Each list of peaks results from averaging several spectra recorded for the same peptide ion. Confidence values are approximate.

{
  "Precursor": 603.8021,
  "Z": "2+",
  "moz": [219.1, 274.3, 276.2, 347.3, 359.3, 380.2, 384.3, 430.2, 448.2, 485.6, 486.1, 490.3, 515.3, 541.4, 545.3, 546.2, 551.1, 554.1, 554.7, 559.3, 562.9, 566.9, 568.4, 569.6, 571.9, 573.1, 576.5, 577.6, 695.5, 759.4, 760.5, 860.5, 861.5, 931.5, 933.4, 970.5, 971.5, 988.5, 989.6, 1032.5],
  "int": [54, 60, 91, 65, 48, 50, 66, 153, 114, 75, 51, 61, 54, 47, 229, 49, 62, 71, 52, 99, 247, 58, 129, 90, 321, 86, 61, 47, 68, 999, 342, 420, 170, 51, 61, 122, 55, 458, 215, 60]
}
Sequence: AM[Oxidation]GATPM[Oxidation]QIVR (99%)
Theoretical neutral mass: 1205.5897 Da
Cleavages seen: 9 of 10
Order not fixed by the main ion series: Q8-I9
Assigned peaks: 219.1 = b2, 274.3 = y2, 276.2 = b3, 347.3 = b4, 380.2 = y6 2+, 430.2 = b5-H2O, 448.2 = b5, 515.3 = y4, 545.3 = b6, 546.2 = b6 iso1, 559.3 = y10-H2O 2+, 568.4 = y10 2+, 759.4 = y6, 760.5 = y6 iso1, 860.5 = y7, 861.5 = y7 iso1, 931.5 = y8, 933.4 = b9, 970.5 = y9-H2O, 988.5 = y9, 989.6 = y9 iso1, 1032.5 = b10

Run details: The sample under study is from Escherichia coli. Dissociation method: CID. Fragment masses are of low resolution, good to about 0.5 m/z.